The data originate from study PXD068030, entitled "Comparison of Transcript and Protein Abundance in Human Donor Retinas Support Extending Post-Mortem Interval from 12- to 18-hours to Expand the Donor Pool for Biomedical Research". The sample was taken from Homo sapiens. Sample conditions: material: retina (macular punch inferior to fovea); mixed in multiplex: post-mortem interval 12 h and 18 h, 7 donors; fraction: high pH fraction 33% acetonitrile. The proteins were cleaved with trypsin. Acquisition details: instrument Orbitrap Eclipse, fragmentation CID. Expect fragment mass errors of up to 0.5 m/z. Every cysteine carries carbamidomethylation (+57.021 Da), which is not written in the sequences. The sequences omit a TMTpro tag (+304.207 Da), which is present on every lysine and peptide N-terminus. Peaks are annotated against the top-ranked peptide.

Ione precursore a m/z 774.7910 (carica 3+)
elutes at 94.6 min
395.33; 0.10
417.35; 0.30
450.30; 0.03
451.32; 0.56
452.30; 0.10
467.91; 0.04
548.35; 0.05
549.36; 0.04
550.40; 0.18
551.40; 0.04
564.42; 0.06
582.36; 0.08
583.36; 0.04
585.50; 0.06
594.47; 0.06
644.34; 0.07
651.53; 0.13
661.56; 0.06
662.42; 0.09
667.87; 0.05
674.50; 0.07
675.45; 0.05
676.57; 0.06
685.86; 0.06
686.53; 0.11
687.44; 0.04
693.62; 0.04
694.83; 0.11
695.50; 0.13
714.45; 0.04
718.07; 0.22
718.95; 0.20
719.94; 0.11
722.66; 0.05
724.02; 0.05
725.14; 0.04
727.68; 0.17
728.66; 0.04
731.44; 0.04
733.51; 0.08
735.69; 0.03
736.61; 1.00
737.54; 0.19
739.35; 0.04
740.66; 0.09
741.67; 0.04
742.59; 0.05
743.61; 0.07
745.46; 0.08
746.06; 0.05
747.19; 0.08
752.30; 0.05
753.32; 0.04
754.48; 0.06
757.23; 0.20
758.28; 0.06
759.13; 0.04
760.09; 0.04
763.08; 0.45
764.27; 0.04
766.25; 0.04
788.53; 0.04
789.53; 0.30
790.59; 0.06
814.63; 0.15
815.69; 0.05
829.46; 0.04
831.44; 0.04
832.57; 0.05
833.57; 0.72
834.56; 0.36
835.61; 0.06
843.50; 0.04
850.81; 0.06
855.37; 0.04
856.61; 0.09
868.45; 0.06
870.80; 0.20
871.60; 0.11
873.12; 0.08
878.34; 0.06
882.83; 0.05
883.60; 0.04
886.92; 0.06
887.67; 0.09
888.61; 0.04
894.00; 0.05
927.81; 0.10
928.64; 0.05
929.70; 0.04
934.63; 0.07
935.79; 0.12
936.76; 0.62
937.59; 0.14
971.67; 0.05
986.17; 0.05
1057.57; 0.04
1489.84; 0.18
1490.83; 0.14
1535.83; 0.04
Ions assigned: 451.32 y1 | 550.40 y2 | 833.57 y4 | 417.35 y4(2+) | 934.63 y5 | 676.57 y9(2+) | 743.61 b4 | 856.61 b5 | 971.67 b6 | 594.47 b8(2+) | 651.53 b9(2+) | 694.83 b10(2+) | 1489.84 b11 | 745.46 b11(2+) | 936.76 b14(2+) | 927.81 b14-H2O(2+) | 736.61 y3 or b11-H2O(2+) | 452.30 y1 isotope | 551.40 y2 isotope | 834.56 y4 isotope | 1490.83 b11 isotope
Best hit: LIIVLDSENSTPWVK [near certain, 99%]
Mods: only the fixed ones | Theoretical neutral mass: 2321.3492 Da | Precursor mass error: +0.9 ppm | Backbone bonds with an ion: 9 of 14 | Protein match: Transmembrane protein 168 (TMEM168, Q9H0V1) | Neutral mass: 2321.351 Da | Order not fixed by the main ion series: L1-V4, S7-E8, P12-W13